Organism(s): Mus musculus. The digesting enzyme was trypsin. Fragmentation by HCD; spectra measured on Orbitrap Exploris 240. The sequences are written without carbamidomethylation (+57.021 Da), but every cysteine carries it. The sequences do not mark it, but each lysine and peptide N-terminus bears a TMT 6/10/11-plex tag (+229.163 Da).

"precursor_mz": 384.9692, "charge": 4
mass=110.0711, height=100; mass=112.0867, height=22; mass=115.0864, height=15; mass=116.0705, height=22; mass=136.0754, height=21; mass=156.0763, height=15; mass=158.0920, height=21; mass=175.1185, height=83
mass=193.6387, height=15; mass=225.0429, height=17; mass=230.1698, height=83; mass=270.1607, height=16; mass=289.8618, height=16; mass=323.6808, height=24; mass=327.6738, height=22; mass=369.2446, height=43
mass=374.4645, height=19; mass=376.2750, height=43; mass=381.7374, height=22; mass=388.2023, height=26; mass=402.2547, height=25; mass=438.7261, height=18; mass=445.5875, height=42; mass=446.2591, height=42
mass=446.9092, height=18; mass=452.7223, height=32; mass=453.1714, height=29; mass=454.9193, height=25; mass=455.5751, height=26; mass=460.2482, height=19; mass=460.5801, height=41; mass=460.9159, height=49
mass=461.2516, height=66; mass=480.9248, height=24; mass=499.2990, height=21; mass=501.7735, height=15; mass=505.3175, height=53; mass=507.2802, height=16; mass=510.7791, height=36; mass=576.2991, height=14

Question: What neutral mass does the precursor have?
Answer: That works out to 1535.848 Da: (m/z − 1.00728) × 4.

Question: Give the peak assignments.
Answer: 112.0867 R-NH3 immonium; 158.0920 y1-NH3; 175.1185 y1; 193.6387 b1++; 230.1698 whole tag; 323.6808 b3++; 381.7374 y4++; 388.2023 b4++; 446.2591 y5++; 452.7223 b5++; 454.9193 b7+++; 499.2990 b2-H2O; 501.7735 y6-H2O++; 510.7791 y6++; 576.2991 y7++

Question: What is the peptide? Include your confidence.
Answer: RMEEETKR
Confidence in the match: 0.99

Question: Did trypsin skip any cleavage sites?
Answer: 2 in total, after R1 and K7.

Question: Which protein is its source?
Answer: Phosphatidylinositol transfer protein alpha isoform (Pitpna, P53810), residues 246 to 253.

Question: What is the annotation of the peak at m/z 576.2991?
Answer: The peak at m/z 576.2991 is y7++: the last 7 residues (MEEETKR), charge 2+.